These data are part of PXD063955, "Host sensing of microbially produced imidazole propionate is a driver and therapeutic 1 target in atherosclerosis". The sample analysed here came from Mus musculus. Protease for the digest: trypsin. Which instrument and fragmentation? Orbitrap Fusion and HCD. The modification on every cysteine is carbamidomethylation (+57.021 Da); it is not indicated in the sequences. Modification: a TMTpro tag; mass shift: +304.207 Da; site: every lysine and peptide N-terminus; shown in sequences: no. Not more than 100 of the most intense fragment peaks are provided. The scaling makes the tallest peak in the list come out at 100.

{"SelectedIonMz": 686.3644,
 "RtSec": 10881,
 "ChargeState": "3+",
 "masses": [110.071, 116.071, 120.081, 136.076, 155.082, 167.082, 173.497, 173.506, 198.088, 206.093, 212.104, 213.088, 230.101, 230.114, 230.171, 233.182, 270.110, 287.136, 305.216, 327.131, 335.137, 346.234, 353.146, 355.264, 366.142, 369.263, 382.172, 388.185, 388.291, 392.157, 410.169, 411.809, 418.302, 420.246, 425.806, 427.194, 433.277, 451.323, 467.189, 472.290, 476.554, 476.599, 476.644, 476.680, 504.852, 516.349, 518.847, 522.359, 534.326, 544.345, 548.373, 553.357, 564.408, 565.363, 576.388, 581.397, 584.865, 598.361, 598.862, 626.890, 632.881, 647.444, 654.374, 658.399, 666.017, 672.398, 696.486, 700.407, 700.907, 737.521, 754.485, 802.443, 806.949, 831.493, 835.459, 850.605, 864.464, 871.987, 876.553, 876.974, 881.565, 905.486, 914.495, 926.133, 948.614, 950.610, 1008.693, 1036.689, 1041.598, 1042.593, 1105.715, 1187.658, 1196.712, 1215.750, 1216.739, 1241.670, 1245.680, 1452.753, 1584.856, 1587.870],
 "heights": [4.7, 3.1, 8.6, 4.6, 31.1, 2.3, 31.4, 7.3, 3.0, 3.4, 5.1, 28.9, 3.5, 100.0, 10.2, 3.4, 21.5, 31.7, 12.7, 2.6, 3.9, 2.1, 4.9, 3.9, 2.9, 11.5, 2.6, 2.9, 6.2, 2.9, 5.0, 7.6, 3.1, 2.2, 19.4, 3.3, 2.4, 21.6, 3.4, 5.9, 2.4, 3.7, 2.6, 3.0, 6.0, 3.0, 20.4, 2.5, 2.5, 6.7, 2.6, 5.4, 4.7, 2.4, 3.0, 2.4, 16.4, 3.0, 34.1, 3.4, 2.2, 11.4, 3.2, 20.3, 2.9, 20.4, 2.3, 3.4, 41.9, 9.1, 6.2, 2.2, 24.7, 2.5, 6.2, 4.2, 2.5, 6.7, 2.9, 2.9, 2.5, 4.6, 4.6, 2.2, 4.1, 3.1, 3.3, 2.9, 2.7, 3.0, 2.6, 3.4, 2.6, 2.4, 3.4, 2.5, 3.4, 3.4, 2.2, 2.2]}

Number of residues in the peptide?
It contains 13 residues.

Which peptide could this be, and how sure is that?
KIWCFGPDGTGPN
Confidence in the match: very strong, 99%

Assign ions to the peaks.
y2 at 230.11, y3 at 287.14, y4 at 388.19, b1 at 737.52, b1^2 at 369.26, b2 at 850.61, b2^2 at 425.81, b3 at 1036.69, b3^2 at 518.85, b4 at 1196.71, b4^2 at 598.86, b5^2 at 672.40, b6^2 at 700.91, b8^2 at 806.95, b9^2 at 835.46, b11^2 at 914.50, y2-H2O at 212.10, y2-NH3 at 213.09, y3-NH3 at 270.11, y5-H2O at 427.19, b10-H2O^2 at 876.97, b11-H2O^2 at 905.49, a3 at 1008.69, internal GP at 155.08, internal GPDG at 327.13, imm. F at 120.08, whole tag at 305.22

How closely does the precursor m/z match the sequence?
+0.8 ppm, based on a calculated m/z of 686.3639.